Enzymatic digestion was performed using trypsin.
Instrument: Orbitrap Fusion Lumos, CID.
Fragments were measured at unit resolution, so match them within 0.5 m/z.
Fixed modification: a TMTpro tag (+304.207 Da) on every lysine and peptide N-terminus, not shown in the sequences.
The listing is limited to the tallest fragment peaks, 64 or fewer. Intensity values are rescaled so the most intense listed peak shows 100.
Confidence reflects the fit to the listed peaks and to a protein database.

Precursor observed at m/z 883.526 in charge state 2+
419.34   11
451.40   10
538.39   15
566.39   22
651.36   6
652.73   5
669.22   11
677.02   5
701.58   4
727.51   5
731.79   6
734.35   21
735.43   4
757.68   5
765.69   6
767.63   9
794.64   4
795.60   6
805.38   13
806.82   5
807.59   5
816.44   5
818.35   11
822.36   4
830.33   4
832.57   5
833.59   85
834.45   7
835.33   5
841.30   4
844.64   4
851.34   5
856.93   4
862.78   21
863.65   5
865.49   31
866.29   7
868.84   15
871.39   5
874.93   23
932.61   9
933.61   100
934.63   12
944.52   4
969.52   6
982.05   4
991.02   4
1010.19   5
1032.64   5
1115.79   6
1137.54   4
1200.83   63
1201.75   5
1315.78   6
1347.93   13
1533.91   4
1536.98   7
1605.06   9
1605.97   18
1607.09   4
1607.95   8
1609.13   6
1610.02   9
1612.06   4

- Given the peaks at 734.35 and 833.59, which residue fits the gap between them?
  The step is 99.24; valine (V) has residue mass 99.07 and matches it.

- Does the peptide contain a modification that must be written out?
  No, none to report.

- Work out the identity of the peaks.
  451.40 → y1 +K
765.69 → y4 +NSL
933.61 → y6 +PA
1032.64 → y7 +V
1200.83 → y9 +PA
1347.93 → y10 +F
419.34 → b1 +N
566.39 → b2 +F
734.35 → b4 +PA
833.59 → b5 +V
1115.79 → b8 +PAN
1315.78 → b10 +SL
816.44 → b5-NH3
538.39 → a2
874.93 → prec-H2O^2+
735.43 → b4 13C
834.45 → b5 13C
934.63 → y6 13C
1201.75 → y9 13C

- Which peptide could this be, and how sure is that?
  NFPAVPANSLK
How sure: 98%

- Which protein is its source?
  Vitellogenin-3 (Yp3, P06607), residues 354 to 364; it is shared, with other genes numbering 1.